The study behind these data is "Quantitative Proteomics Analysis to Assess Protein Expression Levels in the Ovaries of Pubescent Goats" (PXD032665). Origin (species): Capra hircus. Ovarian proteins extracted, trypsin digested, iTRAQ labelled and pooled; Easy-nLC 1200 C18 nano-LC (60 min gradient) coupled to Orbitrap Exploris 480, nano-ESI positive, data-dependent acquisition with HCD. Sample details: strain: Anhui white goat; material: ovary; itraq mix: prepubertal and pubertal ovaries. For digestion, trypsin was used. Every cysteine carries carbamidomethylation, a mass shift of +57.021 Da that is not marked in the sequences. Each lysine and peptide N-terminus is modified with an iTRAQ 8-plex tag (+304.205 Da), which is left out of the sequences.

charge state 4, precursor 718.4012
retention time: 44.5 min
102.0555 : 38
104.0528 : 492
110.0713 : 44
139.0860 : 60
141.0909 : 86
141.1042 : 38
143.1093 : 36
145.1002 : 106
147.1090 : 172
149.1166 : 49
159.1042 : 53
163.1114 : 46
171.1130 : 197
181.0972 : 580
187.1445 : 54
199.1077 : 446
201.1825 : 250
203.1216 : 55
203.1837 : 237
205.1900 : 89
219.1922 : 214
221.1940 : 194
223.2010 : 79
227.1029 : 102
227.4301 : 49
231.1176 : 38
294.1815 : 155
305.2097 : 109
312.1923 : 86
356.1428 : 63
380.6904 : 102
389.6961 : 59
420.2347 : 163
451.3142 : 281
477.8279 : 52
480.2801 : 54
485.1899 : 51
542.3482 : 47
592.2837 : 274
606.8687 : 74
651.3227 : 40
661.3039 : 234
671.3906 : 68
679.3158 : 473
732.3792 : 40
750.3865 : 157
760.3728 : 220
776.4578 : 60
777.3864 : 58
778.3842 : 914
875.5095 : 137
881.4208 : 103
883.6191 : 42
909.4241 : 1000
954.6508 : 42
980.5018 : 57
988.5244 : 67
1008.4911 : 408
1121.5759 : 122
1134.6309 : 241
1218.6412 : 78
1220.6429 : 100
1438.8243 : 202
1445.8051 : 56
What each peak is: 451.3142 -> y1 +K, 883.6191 -> y2 +K, 954.6508 -> y3 +A, 477.8279 -> y3²⁺, 542.3482 -> y4²⁺ +E, 606.8687 -> y5²⁺ +E, 671.3906 -> y6²⁺ +E, 1438.8243 -> y7 +P, 480.2801 -> y7³⁺, 776.4578 -> y8²⁺ +I, 875.5095 -> y10²⁺ +PT, 420.2347 -> b1 +N[+0.9840], 592.2837 -> b3 +GD, 679.3158 -> b4 +S, 778.3842 -> b5 +V, 909.4241 -> b6 +M, 1008.4911 -> b7 +V, 1121.5759 -> b8 +L, 661.3039 -> b4-H2O, 760.3728 -> b5-H2O, 651.3227 -> a4, 750.3865 -> a5, 980.5018 -> a7, 171.1130 -> internal PT-CO, 181.0972 -> internal PT-H2O, 199.1077 -> internal PT, 227.1029 -> internal PE, 294.1815 -> internal LPT-H2O, 312.1923 -> internal LPT, 356.1428 -> internal PEE, 988.5244 -> internal PEEEAK, 102.0555 -> immonium E, 104.0528 -> immonium M, 305.2097 -> intact tag
Top candidate: N[+0.9840]GDSVMVLPTIPEEEAKK
Reliability: 99%
PTMs: deamidation on N1
Chemical formula: C105[13C]21H212N29[15N]3O40S
Share of listed intensity explained: 72%
Backbone bonds with an ion: 15 of 17
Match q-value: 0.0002
Precursor neutral mass: 2869.576 Da